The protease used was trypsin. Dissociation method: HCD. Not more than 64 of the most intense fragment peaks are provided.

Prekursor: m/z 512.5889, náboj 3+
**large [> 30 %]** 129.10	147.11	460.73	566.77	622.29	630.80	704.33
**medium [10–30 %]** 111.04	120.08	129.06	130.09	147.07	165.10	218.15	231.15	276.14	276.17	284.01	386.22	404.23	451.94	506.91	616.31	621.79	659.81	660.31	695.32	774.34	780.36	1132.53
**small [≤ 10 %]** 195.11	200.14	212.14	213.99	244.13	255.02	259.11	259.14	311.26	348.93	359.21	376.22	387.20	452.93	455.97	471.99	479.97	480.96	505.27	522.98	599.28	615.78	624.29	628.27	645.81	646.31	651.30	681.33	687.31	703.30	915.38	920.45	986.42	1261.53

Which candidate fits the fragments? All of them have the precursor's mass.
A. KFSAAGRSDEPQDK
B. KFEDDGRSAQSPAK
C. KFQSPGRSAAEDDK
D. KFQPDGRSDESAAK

D, namely KFQPDGRSDESAAK. b and y ions matched: 9 for A, 7 for B, 8 for C and 16 for D.

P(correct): 99%
Matched peaks: 129.10 y1-18, 460.73 y9^2, 566.77 y11^2, 704.33 y13^2, 622.29 y12-17^2, 630.80 y12^2, 147.11 y1, 506.91 parent-17^3, 1132.53 y11, 621.79 y12-18^2, 616.31 b5, 218.15 y2, 130.09 y1-17, 120.08 imm(F), 386.22 b3-18, 276.14 int FQ, 660.31 b12^2 M+1, 695.32 b13^2, 404.23 b3, 659.81 b12^2, 276.17 b2, 387.20 b3-17, 200.14 y2-18, 505.27 y5, 920.45 y9, 376.22 y4, 651.30 b12-17^2, 259.14 b2-17, 628.27 int PDGRSD, 624.29 b11^2, 615.78 b11-17^2, 599.28 b5-17, 244.13 y5-18^2